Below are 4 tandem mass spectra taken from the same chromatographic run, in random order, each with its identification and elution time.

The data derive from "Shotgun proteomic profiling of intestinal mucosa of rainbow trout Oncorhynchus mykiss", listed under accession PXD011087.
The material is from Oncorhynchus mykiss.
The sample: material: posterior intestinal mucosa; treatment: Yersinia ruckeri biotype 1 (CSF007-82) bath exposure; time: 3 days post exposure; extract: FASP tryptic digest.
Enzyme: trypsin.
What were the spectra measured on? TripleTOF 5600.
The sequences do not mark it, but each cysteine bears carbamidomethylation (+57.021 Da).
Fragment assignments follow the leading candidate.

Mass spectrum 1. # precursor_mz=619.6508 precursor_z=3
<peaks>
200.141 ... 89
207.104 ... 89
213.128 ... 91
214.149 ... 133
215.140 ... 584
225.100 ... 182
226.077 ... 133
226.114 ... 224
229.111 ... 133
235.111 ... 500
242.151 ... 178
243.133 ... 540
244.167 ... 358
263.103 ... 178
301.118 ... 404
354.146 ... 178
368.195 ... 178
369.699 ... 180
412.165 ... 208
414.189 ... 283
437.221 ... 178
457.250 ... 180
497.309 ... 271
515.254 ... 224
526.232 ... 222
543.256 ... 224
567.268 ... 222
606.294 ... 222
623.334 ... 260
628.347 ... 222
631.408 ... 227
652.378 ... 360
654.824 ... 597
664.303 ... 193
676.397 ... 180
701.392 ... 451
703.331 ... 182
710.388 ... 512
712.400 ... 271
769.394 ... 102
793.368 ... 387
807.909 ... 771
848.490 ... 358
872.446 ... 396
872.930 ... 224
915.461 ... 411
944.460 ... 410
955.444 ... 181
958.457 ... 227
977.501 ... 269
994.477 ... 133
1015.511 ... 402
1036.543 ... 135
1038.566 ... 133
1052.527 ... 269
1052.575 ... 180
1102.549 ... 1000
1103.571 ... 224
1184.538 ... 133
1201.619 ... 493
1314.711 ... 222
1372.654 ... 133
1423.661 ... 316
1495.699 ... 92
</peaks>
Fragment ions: y2 +PK = 244.167; y6 = 710.388; y7++ +Y = 437.221; y9 +AA = 1015.511; y10 +S = 1102.549; y11 +V = 1201.619; y12 +I = 1314.711; y15++ +GDQ = 807.909; y16++ +E = 872.446; b2 +IE = 243.133; a2 = 215.140
Interpretation: IEGDQIVSAAYSHELPK
Chance of being right: 99%
tR = 54.1 min

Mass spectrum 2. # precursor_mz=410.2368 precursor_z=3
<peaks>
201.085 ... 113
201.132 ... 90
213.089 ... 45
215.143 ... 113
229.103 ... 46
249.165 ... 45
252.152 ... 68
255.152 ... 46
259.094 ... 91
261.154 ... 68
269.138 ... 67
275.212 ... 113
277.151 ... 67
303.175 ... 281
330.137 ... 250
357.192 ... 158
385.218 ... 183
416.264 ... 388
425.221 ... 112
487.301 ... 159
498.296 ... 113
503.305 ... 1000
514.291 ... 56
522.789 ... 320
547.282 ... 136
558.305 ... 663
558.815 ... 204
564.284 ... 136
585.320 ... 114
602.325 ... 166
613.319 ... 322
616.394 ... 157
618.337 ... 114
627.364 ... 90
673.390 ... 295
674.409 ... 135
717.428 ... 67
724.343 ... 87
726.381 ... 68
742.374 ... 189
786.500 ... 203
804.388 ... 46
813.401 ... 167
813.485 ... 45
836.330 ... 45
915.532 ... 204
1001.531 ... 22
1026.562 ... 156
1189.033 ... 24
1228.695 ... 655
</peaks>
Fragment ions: y2 +KK = 275.212; y4 +PM = 503.305; y4++ = 252.152; y5 +L = 616.394; y7 +LG = 786.500; y8 +E = 915.532; y9++ +E = 522.789; y10++ +A = 558.305; b6 = 613.319; y9-H2O = 1026.562; a6 = 585.320; parent = 1228.695
Interpretation: IAEELGLPMKK
Chance of being right: 99%
tR = 43.6 min

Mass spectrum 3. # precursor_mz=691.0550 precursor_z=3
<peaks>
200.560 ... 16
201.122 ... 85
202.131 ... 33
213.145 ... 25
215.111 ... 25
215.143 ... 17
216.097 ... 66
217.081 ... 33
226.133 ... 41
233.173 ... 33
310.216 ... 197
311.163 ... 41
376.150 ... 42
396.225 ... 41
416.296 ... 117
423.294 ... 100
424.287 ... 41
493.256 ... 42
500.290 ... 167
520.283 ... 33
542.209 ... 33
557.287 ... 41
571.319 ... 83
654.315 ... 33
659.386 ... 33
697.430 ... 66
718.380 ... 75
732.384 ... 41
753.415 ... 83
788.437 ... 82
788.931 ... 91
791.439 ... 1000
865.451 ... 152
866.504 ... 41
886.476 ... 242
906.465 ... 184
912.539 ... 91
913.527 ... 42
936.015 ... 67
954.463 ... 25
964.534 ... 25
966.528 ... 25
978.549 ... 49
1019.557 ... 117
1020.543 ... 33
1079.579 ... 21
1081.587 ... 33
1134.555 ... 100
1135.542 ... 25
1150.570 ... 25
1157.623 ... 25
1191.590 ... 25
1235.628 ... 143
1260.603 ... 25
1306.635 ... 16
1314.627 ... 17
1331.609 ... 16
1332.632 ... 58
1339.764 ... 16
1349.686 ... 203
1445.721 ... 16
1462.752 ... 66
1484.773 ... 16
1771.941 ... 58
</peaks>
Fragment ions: y3 +KIR = 416.296; y6 +PYD = 791.439; y6++ = 396.225; y7 +D = 906.465; y8 +I = 1019.557; y10 +TD = 1235.628; y11 +N = 1349.686; y12 +L = 1462.752; y13++ +L = 788.437; y15 +PV = 1771.941; y15++ = 886.476; y16++ +V = 936.015; b2 +SI = 201.122; y11-NH3 = 1332.632; y12-NH3 = 1445.721; int NT = 216.097; int TD = 217.081; int DPY = 376.150; int PVLL = 423.294
Interpretation: SIVPVLLNTDIDPYDKIR
Chance of being right: 99%
tR = 72.5 min

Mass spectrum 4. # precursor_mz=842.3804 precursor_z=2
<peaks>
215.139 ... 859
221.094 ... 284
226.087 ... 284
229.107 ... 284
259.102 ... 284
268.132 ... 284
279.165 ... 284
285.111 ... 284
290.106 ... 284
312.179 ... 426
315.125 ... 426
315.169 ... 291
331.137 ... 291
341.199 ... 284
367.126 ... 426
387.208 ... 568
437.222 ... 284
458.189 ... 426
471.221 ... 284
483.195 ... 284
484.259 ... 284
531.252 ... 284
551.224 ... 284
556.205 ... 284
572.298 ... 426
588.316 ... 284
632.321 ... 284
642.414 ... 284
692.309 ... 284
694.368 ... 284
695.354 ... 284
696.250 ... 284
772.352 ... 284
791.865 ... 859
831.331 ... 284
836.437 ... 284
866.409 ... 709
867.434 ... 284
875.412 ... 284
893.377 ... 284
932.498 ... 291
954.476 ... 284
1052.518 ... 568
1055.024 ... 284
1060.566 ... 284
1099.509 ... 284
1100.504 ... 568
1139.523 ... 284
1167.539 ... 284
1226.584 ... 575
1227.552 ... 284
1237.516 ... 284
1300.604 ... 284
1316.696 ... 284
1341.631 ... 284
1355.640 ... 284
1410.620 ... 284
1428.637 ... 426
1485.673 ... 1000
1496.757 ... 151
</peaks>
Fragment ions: y4 = 588.316; y6 +YD = 866.409; y8 +SV = 1052.518; y10 +SS = 1226.584; y11 +D = 1341.631; y12 +S = 1428.637; y13 +G = 1485.673; y14++ +P = 791.865; b5 = 458.189; y12-H2O = 1410.620
Interpretation: TPGSDSSSVYDNWIR
Chance of being right: 99%
tR = 56.8 min